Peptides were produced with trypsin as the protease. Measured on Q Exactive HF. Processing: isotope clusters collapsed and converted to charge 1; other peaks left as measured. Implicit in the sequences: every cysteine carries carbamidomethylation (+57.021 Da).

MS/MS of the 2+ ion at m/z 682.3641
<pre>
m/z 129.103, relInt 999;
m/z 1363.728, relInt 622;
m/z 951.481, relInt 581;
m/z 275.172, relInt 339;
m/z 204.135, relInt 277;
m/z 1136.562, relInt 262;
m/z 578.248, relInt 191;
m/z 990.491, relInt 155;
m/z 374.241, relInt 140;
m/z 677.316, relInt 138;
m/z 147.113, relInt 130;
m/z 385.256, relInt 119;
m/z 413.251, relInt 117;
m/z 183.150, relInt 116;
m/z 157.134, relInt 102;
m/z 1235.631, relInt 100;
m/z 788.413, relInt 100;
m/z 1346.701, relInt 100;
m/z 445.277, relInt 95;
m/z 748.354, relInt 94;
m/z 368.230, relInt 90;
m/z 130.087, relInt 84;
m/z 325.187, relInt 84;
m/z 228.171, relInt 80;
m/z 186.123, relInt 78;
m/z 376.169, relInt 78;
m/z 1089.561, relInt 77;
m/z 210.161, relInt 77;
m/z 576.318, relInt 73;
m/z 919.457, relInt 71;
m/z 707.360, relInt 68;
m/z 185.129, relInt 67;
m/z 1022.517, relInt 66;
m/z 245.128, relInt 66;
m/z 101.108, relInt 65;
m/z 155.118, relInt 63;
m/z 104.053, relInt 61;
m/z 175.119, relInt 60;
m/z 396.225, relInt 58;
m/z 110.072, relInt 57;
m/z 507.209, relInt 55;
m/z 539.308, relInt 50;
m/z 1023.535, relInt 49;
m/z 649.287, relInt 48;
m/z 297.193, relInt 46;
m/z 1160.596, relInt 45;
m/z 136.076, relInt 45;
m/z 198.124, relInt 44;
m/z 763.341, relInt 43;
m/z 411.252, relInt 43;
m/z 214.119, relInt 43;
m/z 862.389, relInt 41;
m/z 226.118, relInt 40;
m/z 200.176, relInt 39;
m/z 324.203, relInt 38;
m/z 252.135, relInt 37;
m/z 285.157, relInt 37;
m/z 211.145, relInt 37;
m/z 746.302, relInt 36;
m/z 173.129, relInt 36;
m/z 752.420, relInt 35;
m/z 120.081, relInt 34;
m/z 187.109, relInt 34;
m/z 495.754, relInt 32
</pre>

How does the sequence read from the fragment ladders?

The 2+ precursor ion, m/z 682.3641, has neutral mass 1362.714 Da.

y ions, from the C-terminus, starting at water plus a proton (19.018):
y1 147.113: +128.095 = K
y2 204.135: +57.022 = G
y3 275.172: +71.037 = A
y4 374.241: +99.069 = V
y5 445.277: +71.036 = A
y6 576.318: +131.041 = M
y7 707.360: +131.042 = M
y9 951.481: +244.121 = possibly F + P, or L/I + M (order not shown)
y10 1022.517: +71.036 = A
y11 1136.562: +114.045 = N
y12 1235.631: +99.069 = V
Subtracting the last y ion from MH+: 128.09 = K

Take a proton (1.007) as the start and read the b series from the N-terminus:
b2 228.171: +227.164 = possibly K + V (order not shown)
b4 413.251: +185.080 = possibly A + N, or G + Q (order not shown)
b? 788.413: +375.162 = an open gap
b? 919.457: +131.044 = M
b? 990.491: +71.034 = A
b? 1089.561: +99.070 = V
b? 1160.596: +71.035 = A
Subtracting water and the last b ion from MH+: 185.11 = possibly G + K (order not shown)

These steps get as far as KVNA{244.121}MMAVAGK, leaving the gaps open.

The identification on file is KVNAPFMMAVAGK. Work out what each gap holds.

- PF: calculated 244.121, observed 244.121
Its calculated mass is 1362.715 Da, and the precursor gives 1362.714.

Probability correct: 0.99
Fragment annotation: 129.103 y1-H2O, 1363.728 precursor, 951.481 y9, 275.172 y3, 204.135 y2, 1136.562 y11, 578.248 int PFMMA, 990.491 b9, 374.241 y4, 677.316 int PFMMAV, 147.113 y1, 385.256 a4, 413.251 b4, 1235.631 y12, 788.413 b7, 445.277 y5, 130.087 y1-NH3, 325.187 b3-NH3, 228.171 b2, 186.123 y2-H2O, 376.169 int PFM, 1089.561 b10, 210.161 b2-H2O, 576.318 y6, 919.457 b8, 707.360 y7, 1022.517 y10, 245.128 int PF, 101.108 a1, 104.053 immonium M, 396.225 b4-NH3, 507.209 int PFMM, 1160.596 b11, 214.119 int VN, 200.176 a2, 324.203 b3-H2O, 285.157 int VNA, 211.145 b2-NH3, 120.081 immonium F, 187.109 y2-NH3, 495.754 b9++